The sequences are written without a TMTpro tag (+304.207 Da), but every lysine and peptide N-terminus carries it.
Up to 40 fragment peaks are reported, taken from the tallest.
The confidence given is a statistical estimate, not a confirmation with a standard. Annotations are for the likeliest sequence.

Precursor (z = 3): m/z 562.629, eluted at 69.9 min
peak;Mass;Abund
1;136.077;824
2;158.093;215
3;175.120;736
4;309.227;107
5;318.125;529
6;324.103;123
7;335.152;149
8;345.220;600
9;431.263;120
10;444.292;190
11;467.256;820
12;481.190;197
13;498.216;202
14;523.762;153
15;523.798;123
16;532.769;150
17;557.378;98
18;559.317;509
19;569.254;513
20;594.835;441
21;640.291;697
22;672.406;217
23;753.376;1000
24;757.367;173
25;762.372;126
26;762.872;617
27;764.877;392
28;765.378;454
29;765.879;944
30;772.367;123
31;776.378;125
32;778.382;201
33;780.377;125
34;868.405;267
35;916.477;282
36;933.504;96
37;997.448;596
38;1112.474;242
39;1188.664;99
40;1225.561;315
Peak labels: y1 = 175.12; y7 = 753.38; y8 = 868.41; b5 = 933.50; b5++ = 467.26; y1-NH3 = 158.09; b5-NH3 = 916.48
Possible sequences:
1) EDLRDTFAAMGR: high, 90%
Mods: only the fixed ones | Monoisotopic mass: 1684.8527 Da | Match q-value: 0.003 | Observed mass: 1684.865 Da | Stretches of unproven order: E1-R4, T6-G11

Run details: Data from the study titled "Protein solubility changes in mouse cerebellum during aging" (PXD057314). Species of origin: Mus musculus. Sample conditions: run type: fraction series; material: cerebellum; fraction: 54. The protease used was trypsin. Instrument = Orbitrap Exploris 480; fragmentation = HCD.